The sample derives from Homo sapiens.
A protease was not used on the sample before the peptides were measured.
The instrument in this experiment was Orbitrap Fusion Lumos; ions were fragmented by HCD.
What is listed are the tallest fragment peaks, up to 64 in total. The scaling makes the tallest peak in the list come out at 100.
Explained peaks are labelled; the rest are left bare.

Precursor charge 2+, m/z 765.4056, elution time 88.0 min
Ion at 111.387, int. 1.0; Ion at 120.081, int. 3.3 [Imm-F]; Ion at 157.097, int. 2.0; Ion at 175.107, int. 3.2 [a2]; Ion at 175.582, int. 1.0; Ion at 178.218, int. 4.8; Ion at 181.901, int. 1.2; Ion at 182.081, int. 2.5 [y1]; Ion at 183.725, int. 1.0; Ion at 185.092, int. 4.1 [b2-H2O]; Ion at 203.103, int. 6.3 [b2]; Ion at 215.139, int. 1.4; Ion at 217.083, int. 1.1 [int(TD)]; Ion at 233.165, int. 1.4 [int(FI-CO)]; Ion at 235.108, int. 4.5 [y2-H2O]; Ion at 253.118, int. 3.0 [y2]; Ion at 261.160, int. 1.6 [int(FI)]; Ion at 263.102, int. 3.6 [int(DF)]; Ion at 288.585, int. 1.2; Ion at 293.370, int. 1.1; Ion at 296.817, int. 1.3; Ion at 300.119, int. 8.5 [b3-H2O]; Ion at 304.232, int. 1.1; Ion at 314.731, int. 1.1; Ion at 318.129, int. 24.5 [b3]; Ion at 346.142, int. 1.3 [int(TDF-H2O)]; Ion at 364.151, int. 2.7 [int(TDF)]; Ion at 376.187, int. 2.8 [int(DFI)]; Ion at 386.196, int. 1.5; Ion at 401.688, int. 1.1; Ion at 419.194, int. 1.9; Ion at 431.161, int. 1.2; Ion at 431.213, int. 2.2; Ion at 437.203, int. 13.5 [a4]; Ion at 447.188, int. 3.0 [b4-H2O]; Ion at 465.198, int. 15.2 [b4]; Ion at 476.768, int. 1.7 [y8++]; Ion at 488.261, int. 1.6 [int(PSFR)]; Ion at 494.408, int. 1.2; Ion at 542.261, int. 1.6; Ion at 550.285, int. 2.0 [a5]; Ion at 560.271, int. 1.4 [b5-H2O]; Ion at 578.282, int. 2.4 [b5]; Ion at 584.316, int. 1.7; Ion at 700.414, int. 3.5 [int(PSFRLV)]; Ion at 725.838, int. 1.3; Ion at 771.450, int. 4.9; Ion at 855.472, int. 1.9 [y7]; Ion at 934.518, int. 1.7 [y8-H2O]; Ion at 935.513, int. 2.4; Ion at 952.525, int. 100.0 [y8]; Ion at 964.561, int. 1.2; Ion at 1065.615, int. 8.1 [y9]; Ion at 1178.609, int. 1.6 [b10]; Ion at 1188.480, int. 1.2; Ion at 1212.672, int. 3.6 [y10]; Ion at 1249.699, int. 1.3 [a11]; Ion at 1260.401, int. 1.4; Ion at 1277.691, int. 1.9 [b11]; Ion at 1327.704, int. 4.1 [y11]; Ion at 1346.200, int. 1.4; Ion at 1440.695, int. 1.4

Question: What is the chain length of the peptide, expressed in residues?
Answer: Residues: 13.

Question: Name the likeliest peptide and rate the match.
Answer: TTDFIPSFRLVAY, secure

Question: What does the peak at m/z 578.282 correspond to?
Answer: The ion b5 accounts for m/z 578.282: the first 5 residues (TTDFI), charge 1+.

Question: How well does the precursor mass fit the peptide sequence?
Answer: The m/z calculates to 765.4036, so the error is +2.7 ppm.

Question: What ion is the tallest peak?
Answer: That peak, m/z 952.525, is y8: the last 8 residues (PSFRLVAY), charge 1+.

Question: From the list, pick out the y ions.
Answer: y1, y2, y7, y8, y9, y10 and y11.